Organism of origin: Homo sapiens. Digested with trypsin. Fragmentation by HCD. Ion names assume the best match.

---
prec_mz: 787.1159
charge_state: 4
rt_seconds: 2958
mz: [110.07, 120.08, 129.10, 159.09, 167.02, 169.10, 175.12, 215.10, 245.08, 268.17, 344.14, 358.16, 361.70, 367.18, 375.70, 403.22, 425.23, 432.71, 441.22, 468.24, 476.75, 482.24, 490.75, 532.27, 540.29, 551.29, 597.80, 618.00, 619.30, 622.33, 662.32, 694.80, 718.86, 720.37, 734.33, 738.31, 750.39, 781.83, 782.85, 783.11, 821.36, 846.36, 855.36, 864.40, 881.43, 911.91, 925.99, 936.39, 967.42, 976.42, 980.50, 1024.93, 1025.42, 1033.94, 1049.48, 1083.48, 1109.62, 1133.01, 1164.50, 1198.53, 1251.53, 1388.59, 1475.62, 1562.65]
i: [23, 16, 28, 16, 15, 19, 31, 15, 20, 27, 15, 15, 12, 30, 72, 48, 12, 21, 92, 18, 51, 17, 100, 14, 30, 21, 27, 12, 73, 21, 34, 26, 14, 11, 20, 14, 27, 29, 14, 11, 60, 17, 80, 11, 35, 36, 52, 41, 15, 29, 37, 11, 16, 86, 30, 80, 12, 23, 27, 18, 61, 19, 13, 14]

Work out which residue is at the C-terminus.
Arginine, written R.

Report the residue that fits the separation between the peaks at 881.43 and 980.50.
The spacing of 99.07 matches valine (V), whose residue mass is 99.07.

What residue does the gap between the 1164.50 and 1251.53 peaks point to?
The distance between the peaks is 87.03, which fits the residue mass of serine (S), 87.03.

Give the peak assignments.
175.12  y1
532.27  y4
619.30  y5
734.33  y6
821.36  y7
936.39  y8
1049.48  y9
1164.50  y10
1251.53  y11
1388.59  y12
694.80  y12^2
1475.62  y13
738.31  y13^2
1562.65  y14
781.83  y14^2
855.36  y15^2
911.91  y16^2
1033.94  y18^2
1083.48  y19^2
1133.01  y20^2
1198.53  y21^2
551.29  b5
622.33  b6
750.39  b7
375.70  b7^2
881.43  b8
441.22  b8^2
980.50  b9
490.75  b9^2
540.29  b10^2
597.80  b11^2
662.32  b12^2
718.86  b13^2
846.36  y15-H2O^2
967.42  y17-H2O^2
367.18  b7-NH3^2
864.40  b8-NH3
432.71  b8-NH3^2
482.24  b9-NH3^2
215.10  VD internal
245.08  DE internal
344.14  VDE internal
358.16  DEL internal
110.07  imm(H)
120.08  imm(F)

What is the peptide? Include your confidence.
KDLGHAQMVVDELFSSHSDLDSDSELDR
Conf.: 99%

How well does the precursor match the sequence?
Taking 787.1149 as the calculated m/z, the error equals +1.2 ppm.

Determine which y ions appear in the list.
y1, y4, y5, y6, y7, y8, y9, y10, y11, y12, y13, y14, y15, y16, y18, y19, y20 and y21.

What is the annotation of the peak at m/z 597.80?
Peak m/z 597.80 -> b11^2: the first 11 residues (KDLGHAQMVVD), charge 2+.